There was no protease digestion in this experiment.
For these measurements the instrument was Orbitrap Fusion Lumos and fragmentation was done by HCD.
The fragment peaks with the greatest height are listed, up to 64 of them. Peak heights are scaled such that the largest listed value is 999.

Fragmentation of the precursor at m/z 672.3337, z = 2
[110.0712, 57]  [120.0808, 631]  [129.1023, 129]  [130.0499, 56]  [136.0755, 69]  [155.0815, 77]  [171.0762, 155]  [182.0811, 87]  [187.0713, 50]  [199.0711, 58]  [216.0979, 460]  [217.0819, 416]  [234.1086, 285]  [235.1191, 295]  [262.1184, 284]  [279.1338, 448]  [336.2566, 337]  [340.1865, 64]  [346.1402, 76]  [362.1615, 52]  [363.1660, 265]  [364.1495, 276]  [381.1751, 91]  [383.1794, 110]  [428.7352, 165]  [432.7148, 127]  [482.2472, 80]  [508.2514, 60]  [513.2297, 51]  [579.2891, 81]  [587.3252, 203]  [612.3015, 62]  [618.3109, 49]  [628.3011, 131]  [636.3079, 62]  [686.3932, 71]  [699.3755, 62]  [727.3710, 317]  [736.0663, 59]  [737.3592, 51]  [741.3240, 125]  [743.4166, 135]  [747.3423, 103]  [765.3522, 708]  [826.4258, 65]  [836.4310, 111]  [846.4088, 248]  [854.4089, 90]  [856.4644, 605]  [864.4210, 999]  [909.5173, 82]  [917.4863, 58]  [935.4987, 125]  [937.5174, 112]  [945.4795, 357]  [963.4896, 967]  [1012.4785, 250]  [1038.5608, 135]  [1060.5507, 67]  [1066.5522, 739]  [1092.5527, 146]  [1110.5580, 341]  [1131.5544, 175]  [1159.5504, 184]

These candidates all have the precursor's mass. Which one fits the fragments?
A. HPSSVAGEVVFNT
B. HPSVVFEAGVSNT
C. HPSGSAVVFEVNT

A: HPSSVAGEVVFNT. Match counts for b and y ions: 13 for A, 3 for B and 4 for C.

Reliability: 0.99
Fragment ions:
m/z 110.0712: Imm-H
m/z 120.0808: Imm-F
m/z 187.0713: int GE
m/z 216.0979: y2-H2O
m/z 217.0819: y2-NH3
m/z 234.1086: y2
m/z 235.1191: b2
m/z 262.1184: int FN
m/z 363.1660: y3-H2O
m/z 364.1495: y3-NH3
m/z 381.1751: y3
m/z 383.1794: b8++
m/z 432.7148: b9++
m/z 482.2472: b10++
m/z 508.2514: b5
m/z 579.2891: b6
m/z 636.3079: b7
m/z 737.3592: a8
m/z 747.3423: b8-H2O
m/z 765.3522: b8
m/z 836.4310: a9
m/z 846.4088: b9-H2O
m/z 864.4210: b9
m/z 935.4987: a10
m/z 945.4795: b10-H2O
m/z 963.4896: b10
m/z 1092.5527: b11-H2O
m/z 1110.5580: b11